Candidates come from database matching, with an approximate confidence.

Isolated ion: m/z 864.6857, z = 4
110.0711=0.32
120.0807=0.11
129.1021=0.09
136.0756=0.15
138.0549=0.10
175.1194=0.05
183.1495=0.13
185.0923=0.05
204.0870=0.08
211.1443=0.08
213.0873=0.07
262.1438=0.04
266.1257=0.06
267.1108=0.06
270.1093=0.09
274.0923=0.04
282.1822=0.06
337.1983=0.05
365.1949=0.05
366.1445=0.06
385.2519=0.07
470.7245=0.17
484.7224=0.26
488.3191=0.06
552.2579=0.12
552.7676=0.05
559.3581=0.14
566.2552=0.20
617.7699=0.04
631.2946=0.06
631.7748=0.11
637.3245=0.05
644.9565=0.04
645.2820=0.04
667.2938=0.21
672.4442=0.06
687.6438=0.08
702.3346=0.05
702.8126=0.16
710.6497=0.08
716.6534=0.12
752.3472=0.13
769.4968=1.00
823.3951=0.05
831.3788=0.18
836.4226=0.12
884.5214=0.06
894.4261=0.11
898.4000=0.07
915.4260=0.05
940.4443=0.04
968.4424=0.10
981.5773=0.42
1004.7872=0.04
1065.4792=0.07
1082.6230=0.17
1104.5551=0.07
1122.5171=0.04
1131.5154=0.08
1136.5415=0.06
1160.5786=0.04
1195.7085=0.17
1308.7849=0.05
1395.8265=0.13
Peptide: VAGHHEAEHYMAAVYEHQSILTPDPLALLSR
How sure: very high, 99%
Theoretical neutral mass: 3454.7092 Da; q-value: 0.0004; Protein's organism: Zalophus californianus; Neutral mass: 3454.714 Da; Residues whose order the peaks leave open: V1-H4, H5-E6, Y15-E16, L28-S30
Assignments: 110.0711: imm. H | 136.0756: imm. Y | 175.1194: y1 | 183.1495: PL-28 internal | 185.0923: PD-28 internal | 211.1443: PL internal | 213.0873: PD internal | 266.1257: HQ internal | 267.1108: HE internal | 282.1822: PLA internal | 337.1983: a4 | 365.1949: b4 | 385.2519: y7^2 | 484.7224: b9^2 | 488.3191: y4 | 559.3581: y5 | 566.2552: b10^2 | 631.2946: b6 | 631.7748: b11^2 | 644.9565: b17^3 | 667.2938: b12^2 | 672.4442: y6 | 687.6438: b18^3 | 702.3346: b7 | 702.8126: b13^2 | 716.6534: b19^3 | 752.3472: b14^2 | 769.4968: y7 | 831.3788: b8 | 884.5214: y8 | 898.4000: b16^2 | 940.4443: a9 | 968.4424: b9 | 981.5773: y9 | 1065.4792: b19-18^2 | 1082.6230: y10 | 1195.7085: y11 | 1308.7849: y12 | 1395.8265: y13

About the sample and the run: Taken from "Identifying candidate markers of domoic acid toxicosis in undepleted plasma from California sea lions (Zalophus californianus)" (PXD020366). Origin (species): Zalophus californianus. Re-analysis of undepleted plasma from California sea lions with or without chronic domoic acid toxicosis, to find candidate protein markers of the disease. 31 plasma samples (14 with toxicosis, 17 without) were analysed in randomized order by label-free shotgun proteomics, with a pooled sample as technical replicate. Experimental condition: material: plasma, undepleted. Protein cleavage by trypsin. Recorded on Orbitrap Fusion Lumos.